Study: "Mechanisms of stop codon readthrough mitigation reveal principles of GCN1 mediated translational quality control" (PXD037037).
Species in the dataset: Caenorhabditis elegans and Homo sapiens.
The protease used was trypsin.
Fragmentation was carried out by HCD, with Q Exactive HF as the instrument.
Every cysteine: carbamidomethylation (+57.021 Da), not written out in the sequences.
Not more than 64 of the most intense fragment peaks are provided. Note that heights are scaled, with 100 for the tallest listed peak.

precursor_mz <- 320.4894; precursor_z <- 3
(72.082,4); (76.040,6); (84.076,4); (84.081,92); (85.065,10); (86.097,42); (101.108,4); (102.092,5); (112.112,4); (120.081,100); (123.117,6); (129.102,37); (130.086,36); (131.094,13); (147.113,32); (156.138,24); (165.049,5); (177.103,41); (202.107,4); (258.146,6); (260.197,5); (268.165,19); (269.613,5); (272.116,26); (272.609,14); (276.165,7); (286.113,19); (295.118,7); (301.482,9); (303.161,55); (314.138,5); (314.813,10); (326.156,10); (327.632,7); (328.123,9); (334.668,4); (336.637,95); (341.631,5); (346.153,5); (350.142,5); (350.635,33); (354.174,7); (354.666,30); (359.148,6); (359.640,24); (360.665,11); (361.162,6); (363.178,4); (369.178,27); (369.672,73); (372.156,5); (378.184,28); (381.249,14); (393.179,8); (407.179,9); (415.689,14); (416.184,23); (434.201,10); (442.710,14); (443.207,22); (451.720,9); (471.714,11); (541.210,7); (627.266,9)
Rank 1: GFSLQELK with a calcium ion in place of two protons (+37.947 Da); the site is not settled
Reliability: 90%
Species: Caenorhabditis elegans
Precursor neutral mass: 958.446 Da
Ion assignments:
120.081 immonium F
84.081 immonium K-NH3
369.672 y6-NH3(2+)
86.097 immonium L/I
177.103 a2
129.102 y1-H2O
130.086 y1-NH3
147.113 y1
378.184 y6(2+)
369.178 y6-H2O(2+)
443.207 y7-NH3(2+)
442.710 y7-H2O(2+)
326.156 y5-NH3(2+)
314.813 prec-NH3(3+)
451.720 y7(2+)
301.482 y7(3+)
260.197 y2
269.613 y4-NH3(2+)
334.668 y5(2+)
101.108 immonium K